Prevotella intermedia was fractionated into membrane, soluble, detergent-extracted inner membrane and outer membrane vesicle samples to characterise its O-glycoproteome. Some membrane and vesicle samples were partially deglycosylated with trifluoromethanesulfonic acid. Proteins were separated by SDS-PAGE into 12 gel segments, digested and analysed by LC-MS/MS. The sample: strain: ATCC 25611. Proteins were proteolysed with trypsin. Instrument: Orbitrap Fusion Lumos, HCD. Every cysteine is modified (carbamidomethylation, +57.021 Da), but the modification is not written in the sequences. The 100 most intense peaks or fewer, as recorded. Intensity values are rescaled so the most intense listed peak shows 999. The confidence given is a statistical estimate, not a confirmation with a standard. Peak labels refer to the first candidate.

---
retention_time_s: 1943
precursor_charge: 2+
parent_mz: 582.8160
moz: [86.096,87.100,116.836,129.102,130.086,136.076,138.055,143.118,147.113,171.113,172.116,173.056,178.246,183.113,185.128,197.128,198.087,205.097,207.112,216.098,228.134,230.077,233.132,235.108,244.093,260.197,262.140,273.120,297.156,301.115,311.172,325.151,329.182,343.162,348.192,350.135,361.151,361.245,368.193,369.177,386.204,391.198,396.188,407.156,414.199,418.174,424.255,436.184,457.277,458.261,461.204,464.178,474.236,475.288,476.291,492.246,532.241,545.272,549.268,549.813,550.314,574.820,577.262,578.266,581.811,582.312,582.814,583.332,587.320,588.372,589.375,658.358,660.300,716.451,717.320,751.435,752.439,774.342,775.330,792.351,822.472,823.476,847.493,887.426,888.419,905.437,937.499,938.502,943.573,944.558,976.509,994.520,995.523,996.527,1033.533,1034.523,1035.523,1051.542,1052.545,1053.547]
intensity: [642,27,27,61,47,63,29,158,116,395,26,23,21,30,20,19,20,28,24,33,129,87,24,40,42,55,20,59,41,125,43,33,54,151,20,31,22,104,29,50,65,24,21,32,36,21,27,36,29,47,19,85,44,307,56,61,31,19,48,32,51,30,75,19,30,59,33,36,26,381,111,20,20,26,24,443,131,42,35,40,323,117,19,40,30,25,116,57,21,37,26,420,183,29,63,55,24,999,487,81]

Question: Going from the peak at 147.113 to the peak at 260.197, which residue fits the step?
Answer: The residue mass of leucine or isoleucine (L/I) is 113.084, which matches the gap of 113.084.

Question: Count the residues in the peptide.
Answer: A total of 11 residues.

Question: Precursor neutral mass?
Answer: 1163.617 Da [(m/z − 1.00728) × 2].

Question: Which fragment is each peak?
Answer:
m/z 147.113: y1
m/z 260.197: y2
m/z 361.245: y3
m/z 475.288: y4
m/z 588.372: y5
m/z 751.435: y6
m/z 822.472: y7
m/z 937.499: y8
m/z 994.520: y9
m/z 1051.542: y10
m/z 171.113: b2
m/z 228.134: b3
m/z 343.162: b4
m/z 414.199: b5
m/z 577.262: b6
m/z 905.437: b9
m/z 129.102: y1-H2O
m/z 130.086: y1-NH3
m/z 457.277: y4-H2O
m/z 458.261: y4-NH3
m/z 976.509: y9-H2O
m/z 1033.533: y10-H2O
m/z 1034.523: y10-NH3
m/z 325.151: b4-H2O
m/z 396.188: b5-H2O
m/z 887.426: b9-H2O
m/z 143.118: a2
m/z 386.204: a5
m/z 549.268: a6
m/z 582.814: precursor++
m/z 173.056: internal GD
m/z 198.087: internal NT-H2O
m/z 207.112: internal AY-CO
m/z 216.098: internal NT
m/z 230.077: internal GGD
m/z 235.108: internal AY
m/z 244.093: internal GDA
m/z 301.115: internal GGDA
m/z 311.172: internal INT-H2O
m/z 329.182: internal INT
m/z 348.192: internal AYI
m/z 350.135: internal DAY
m/z 391.198: internal YIN
m/z 407.156: internal GDAY
m/z 492.246: internal YINT
m/z 86.096: L/I immonium
m/z 136.076: Y immonium
m/z 87.100: L/I immonium isotope
m/z 172.116: b2 isotope
m/z 476.291: y4 isotope
m/z 578.266: b6 isotope
m/z 589.375: y5 isotope
m/z 752.439: y6 isotope
m/z 823.476: y7 isotope
m/z 938.502: y8 isotope
m/z 995.523: y9 isotope
m/z 996.527: y9 2nd isotope
m/z 1035.523: y10-NH3 isotope
m/z 1052.545: y10 isotope
m/z 1053.547: y10 2nd isotope

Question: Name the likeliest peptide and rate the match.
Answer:
- LGGDAYINTIK | secure, 99%

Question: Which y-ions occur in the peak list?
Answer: y1, y2, y3, y4, y5, y6, y7, y8, y9 and y10.